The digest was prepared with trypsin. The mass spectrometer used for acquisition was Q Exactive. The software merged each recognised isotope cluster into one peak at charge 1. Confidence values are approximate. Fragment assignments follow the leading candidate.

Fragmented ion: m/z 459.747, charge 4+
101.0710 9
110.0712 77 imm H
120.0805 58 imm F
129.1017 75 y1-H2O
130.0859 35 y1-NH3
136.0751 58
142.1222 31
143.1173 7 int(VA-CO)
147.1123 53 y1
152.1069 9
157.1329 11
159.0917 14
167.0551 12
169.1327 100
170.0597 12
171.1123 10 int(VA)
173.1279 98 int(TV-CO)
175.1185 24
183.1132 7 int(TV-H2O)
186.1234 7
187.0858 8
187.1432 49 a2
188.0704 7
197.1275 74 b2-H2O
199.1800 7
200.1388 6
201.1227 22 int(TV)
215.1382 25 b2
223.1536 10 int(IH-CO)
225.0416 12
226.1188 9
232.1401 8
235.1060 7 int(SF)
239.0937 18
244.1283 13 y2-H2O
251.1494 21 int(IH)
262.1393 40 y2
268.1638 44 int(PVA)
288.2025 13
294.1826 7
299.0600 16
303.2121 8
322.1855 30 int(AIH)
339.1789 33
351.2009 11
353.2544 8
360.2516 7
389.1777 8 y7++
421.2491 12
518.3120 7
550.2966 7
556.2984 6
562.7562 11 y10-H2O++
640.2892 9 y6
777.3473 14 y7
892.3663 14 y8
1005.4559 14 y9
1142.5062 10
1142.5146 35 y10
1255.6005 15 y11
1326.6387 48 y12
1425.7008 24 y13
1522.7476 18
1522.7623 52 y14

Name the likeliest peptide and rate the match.
ITVPVAIHLDHGSSFDK
Chance of being right: 99%

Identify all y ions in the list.
y1, y2, y6, y7, y8, y9, y10, y11, y12, y13 and y14.